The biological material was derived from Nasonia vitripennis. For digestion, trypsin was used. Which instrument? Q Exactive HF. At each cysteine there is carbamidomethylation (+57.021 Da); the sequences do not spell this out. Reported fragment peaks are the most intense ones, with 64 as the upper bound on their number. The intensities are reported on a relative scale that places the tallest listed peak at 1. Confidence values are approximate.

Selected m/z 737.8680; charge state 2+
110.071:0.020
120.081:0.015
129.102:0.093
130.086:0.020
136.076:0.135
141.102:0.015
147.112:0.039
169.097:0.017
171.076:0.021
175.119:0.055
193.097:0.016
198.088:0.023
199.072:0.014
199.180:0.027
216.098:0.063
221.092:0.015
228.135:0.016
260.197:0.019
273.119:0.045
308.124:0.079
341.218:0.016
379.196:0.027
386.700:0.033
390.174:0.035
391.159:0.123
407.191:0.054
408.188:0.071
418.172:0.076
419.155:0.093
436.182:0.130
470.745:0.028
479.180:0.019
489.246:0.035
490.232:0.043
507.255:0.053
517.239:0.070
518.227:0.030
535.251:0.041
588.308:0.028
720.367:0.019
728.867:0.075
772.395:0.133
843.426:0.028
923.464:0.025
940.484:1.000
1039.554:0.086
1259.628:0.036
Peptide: QSGYVPAPSPTTNR
Probability correct: 0.99
Competing matches: -
Monoisotopic mass: 1473.7212 Da
Mass error: +0.2 ppm
Matched intensity: 81%
Bond coverage: 8 of 13
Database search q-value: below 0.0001
Neutral mass: 1473.721 Da
Order not fixed by the main ion series: Q1-S2, P8-S9, P10-N13
Explained peaks: 136.076 Y immonium | 141.102 int PA-CO | 169.097 int PA | 175.119 y1+ | 193.097 int GY-CO | 198.088 b2-H2O+ | 199.072 b2-NH3+ | 216.098 b2+ | 221.092 int GY | 273.119 b3+ | 308.124 int SGY | 386.700 y7++ | 407.191 int SGYV | 408.188 a4+ | 418.172 b4-H2O+ | 419.155 b4-NH3+ | 436.182 b4+ | 470.745 y9++ | 507.255 a5+ | 517.239 b5-H2O+ | 518.227 b5-NH3+ | 535.251 b5+ | 588.308 y5+ | 728.867 parent-H2O++ | 772.395 y7+ | 843.426 y8+ | 923.464 y9-NH3+ | 940.484 y9+ | 1039.554 y10+ | 1259.628 y12+